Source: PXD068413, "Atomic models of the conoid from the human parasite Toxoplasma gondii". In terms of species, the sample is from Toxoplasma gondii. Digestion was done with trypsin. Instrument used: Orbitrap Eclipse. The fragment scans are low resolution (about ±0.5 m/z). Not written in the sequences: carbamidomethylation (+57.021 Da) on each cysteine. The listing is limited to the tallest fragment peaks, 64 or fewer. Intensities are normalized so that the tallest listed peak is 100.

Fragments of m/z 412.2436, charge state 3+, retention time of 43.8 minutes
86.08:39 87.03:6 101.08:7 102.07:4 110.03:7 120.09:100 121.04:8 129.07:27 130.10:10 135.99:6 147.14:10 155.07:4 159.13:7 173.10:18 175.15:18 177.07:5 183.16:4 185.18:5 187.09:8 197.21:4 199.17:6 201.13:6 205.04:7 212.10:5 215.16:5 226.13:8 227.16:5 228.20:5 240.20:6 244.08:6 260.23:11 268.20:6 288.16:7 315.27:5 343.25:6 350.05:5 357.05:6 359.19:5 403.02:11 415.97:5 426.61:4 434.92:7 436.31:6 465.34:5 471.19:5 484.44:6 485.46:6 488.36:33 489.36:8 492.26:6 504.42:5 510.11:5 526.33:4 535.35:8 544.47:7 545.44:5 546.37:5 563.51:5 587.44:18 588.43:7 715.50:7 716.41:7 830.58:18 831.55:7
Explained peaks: 86.08: immonium L/I; 120.09: immonium F; 175.15: y1; 187.09: b2-H2O; 205.04: b2; 415.97: y7++; 488.36: y4; 489.36: y4 isotope; 544.47: y10++; 587.44: y5; 588.43: y5 isotope; 715.50: y6; 830.58: y7; 831.55: y7 isotope
ID: FGTVDKVSIIR (prob. 0.99)
Error: +0.7 ppm
Intensity explained: 46%
Backbone bonds with an ion: 7 of 10
From protein: RNA recognition motif-containing protein (TGME49_265530, A0A125YR63)
Protein positions: 216-226
Taxon: Toxoplasma gondii
Precursor neutral mass: 1233.709 Da